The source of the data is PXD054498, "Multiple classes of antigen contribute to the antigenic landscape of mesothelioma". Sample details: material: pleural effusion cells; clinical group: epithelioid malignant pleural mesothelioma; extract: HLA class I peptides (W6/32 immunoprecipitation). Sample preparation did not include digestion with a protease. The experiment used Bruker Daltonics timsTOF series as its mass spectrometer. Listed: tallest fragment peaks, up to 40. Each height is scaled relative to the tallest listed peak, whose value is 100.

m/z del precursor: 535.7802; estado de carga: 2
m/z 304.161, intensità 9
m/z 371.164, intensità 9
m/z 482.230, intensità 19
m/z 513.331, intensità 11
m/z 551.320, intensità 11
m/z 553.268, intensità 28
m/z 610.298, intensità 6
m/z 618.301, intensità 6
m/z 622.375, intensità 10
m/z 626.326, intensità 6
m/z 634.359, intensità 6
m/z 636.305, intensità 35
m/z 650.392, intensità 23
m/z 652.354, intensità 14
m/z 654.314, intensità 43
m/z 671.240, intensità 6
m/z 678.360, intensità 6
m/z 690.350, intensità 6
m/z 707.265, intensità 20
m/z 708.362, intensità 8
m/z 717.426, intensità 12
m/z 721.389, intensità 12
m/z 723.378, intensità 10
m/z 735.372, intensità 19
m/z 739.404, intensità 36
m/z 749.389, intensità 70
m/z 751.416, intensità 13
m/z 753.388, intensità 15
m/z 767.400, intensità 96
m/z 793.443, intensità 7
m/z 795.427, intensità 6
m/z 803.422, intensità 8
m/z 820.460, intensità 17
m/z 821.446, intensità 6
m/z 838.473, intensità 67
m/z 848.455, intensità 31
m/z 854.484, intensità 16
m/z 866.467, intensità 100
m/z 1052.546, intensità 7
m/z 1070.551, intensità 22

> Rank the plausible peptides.
DTHKATLVW - very high, 99%

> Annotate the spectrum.
866.467 → b8
767.400 → b7
749.389 → b7-H2O
838.473 → a8
654.314 → b6
739.404 → a7
636.305 → b6-H2O
848.455 → b8-H2O
553.268 → b5
1070.551 → precursor
482.230 → b4
854.484 → y7
717.426 → y6
304.161 → y2
626.326 → a6

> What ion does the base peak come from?
Peak at m/z 866.467, assigned b8: the first 8 residues (DTHKATLV), charge 1+.